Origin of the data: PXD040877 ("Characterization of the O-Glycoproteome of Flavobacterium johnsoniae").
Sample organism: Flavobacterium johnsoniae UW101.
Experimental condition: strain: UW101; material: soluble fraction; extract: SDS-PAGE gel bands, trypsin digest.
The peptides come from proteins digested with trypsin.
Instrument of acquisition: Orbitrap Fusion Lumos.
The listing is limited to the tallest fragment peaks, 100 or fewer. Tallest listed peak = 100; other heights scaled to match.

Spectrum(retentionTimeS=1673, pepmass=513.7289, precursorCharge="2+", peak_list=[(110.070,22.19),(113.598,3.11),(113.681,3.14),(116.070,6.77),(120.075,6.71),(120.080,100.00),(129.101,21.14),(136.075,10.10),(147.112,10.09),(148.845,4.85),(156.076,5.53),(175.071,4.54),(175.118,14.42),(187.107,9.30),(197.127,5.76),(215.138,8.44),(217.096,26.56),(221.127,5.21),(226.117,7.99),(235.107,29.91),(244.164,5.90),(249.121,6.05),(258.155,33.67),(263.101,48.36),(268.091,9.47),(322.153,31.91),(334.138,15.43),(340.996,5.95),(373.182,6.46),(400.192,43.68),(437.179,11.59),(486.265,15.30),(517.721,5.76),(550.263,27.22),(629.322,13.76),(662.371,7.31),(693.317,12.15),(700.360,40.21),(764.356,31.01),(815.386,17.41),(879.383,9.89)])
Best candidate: FDAE[Methyl]LDM[Oxidation]R - probable
Modifications: methylation on E4 and oxidation on M7
Elemental formula: C43H67N11O16S
Monoisotopic mass: 1025.4488 Da
Precursor mass error: -5.4 ppm
Intensity explained: 65%
Backbone bonds with an ion: 7 of 7
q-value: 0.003
Species: Flavobacterium johnsoniae
Ion assignments:
| m/z | ion |
|---|---|
| 175.118 | y1 +R |
| 322.153 | y2 +M[Oxidation] |
| 437.179 | y3 +D |
| 550.263 | y4 +L |
| 693.317 | y5 +E[Methyl] |
| 764.356 | y6 +A |
| 879.383 | y7 +D |
| 263.101 | b2 +FD |
| 334.138 | b3 +A |
| 258.155 | y2-CH4SO |
| 373.182 | y3-CH4SO |
| 486.265 | y4-CH4SO |
| 629.322 | y5-CH4SO |
| 700.360 | y6-CH4SO |
| 815.386 | y7-CH4SO |
| 235.107 | a2 |
| 120.080 | F immonium |